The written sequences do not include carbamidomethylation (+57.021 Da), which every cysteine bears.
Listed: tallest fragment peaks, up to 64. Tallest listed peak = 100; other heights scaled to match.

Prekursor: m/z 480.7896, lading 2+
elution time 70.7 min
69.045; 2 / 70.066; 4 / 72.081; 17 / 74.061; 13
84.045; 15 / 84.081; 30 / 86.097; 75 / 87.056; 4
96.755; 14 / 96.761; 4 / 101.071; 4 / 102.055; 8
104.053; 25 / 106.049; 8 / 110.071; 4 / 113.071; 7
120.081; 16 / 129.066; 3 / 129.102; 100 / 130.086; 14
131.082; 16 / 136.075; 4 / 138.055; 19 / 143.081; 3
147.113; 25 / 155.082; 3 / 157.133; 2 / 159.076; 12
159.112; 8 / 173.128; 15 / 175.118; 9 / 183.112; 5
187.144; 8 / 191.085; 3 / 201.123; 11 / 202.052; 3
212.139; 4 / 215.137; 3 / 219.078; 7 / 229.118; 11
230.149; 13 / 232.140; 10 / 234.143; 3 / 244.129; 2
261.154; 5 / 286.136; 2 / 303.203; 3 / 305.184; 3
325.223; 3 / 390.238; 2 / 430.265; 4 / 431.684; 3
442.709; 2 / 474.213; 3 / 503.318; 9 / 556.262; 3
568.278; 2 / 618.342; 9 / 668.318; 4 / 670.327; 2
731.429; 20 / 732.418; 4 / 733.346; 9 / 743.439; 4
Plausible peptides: {"TKLDISGVK": "confident, 99%"}
Modifications: none | Molecular formula: C42H77N11O14 | Error: -0.5 ppm | Intensity explained: 52% | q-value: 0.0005 | Protein match: Large ribosomal subunit protein eL6 (TRIADDRAFT_37142, B3RMU2) | Observed mass: 959.565 Da | Residues the ladder does not order: G7-V8
Labelled peaks:
147.113 y1+
303.203 y3+
390.238 y4+
503.318 y5+
618.342 y6+
731.429 y7+
430.265 y8++
230.149 b2+
129.102 y1-H2O+
130.086 y1-NH3+
212.139 b2-H2O+
325.223 b3-H2O+
74.061 a1+
244.129 SGV internal
72.081 Imm-V
84.081 Imm-K-NH3
86.097 Imm-L/I

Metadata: The sample analysed here came from Trichoplax sp. H2. The sample: material: whole animals. The protease here was trypsin. Acquisition: HCD on Q Exactive.